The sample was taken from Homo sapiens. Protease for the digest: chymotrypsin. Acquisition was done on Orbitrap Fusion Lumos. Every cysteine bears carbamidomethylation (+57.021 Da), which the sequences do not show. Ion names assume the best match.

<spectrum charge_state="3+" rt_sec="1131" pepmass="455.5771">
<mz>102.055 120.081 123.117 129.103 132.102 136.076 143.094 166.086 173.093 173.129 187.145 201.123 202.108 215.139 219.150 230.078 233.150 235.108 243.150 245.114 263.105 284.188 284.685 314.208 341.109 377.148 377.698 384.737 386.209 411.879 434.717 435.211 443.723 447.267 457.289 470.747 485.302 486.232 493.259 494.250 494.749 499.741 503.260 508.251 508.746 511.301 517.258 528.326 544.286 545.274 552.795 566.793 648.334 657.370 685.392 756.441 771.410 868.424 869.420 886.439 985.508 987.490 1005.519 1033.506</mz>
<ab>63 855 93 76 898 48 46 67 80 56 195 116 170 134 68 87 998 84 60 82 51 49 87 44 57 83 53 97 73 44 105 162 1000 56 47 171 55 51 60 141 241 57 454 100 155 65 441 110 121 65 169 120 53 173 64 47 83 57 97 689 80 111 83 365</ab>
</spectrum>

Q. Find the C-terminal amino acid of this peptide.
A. Leucine or isoleucine, written L/I.

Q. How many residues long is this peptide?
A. Peptide length = 12 residues.

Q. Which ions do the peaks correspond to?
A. y1 (132.102), y2 (233.150), b4 (457.289), b5 (528.326), b6 (657.370), b7 (771.410), b7++ (386.209), b8 (886.439), b8++ (443.723), b9 (1033.506), b9++ (517.258), b10++ (566.793), y2-H2O (215.139), y3-H2O (314.208), b5-NH3 (511.301), b7-NH3++ (377.698), b8-H2O (868.424), b8-NH3 (869.420), b8-H2O++ (434.717), b8-NH3++ (435.211), b9-H2O++ (508.251), b9-NH3++ (508.746), a9 (1005.519), internal TA (173.093), internal VT-CO (173.129), internal VT (201.123), internal ND (230.078), internal DF-CO (235.108), internal DF (263.105), internal NDF (377.148), imm E (102.055), imm F (120.081)

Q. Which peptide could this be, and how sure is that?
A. KRTAAENDFVTL - 0.99